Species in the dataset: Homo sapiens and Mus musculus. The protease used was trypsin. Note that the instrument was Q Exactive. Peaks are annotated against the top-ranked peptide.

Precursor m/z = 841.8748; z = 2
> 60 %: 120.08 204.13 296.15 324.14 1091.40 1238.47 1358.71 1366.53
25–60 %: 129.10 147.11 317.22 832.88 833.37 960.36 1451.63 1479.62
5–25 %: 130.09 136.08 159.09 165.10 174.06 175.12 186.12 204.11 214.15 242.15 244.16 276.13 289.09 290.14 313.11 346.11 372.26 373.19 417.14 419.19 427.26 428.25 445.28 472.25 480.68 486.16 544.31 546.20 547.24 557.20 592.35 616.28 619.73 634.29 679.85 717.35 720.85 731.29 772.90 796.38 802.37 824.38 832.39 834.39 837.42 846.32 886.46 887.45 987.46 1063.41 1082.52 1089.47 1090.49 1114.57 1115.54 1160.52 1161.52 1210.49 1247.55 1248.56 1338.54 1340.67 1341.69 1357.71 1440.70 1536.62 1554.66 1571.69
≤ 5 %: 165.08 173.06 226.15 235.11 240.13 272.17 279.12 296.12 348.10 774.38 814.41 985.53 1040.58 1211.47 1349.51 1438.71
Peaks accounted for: immonium F at 120.08; y1-H2O at 129.10; y1-NH3 at 130.09; y1 at 147.11; y2-H2O at 186.12; y2 at 204.13; internal-QI-CO at 214.15; internal-QI at 242.15; internal-FQ at 276.13; y3 at 317.22; y4-H2O at 427.26; y4-NH3 at 428.25; y4 at 445.28; b9(2+) at 480.68; b10(2+) at 546.20; y5 at 592.35; b11(2+) at 619.73; b7 at 731.29; parent-H2O(2+) at 832.88; parent-NH3(2+) at 833.37; y7 at 837.42; b8 at 846.32; b9 at 960.36; a10 at 1063.41; b10 at 1091.40; b11 at 1238.47; a12 at 1338.54; b12-NH3 at 1349.51; b12 at 1366.53; a13 at 1451.63; b13 at 1479.62; b14 at 1536.62; y14 at 1571.69
Leading candidate: (-17.03)-QSSSSRDDNMFQIGK (confidence 0.99)
Formula: C68H107N21O27S
Calculated mass: 1681.7366 Da
Precursor error: -0.9 ppm
Backbone bonds with an ion: 9 of 14
Order not fixed by the main ion series: S2-D7